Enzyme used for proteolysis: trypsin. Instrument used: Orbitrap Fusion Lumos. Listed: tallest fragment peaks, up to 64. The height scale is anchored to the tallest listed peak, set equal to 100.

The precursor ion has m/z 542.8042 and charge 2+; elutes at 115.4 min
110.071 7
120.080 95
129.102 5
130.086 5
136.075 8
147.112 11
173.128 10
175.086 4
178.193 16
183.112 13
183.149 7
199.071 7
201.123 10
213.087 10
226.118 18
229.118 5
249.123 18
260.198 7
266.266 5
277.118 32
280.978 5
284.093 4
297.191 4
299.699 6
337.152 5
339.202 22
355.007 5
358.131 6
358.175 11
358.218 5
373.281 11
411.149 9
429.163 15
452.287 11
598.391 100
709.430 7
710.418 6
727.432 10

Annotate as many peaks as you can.
147.112 y1 | 260.198 y2 | 373.281 y3 | 598.391 y5 | 299.699 y5^2 | 727.432 y6 | 358.175 b3 | 129.102 y1-H2O | 130.086 y1-NH3 | 183.112 a2 | 226.118 internal-PQ | 249.123 internal-FE-CO | 277.118 internal-FE | 339.202 internal-PQL | 452.287 internal-PQLL | 120.080 imm. F

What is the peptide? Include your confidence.
[Gln->pyro-Glu]-QVFEPQLLK
Est. probability: 99%

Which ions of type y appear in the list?
y1, y2, y3, y5 and y6.

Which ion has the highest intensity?
For m/z 598.391, the assignment is y5: the last 5 residues (PQLLK), charge 1+.

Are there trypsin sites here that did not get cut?
None present.

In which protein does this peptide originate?
Cytochrome P450 7B1 (CYP7B1, O75881), residues 163 to 171.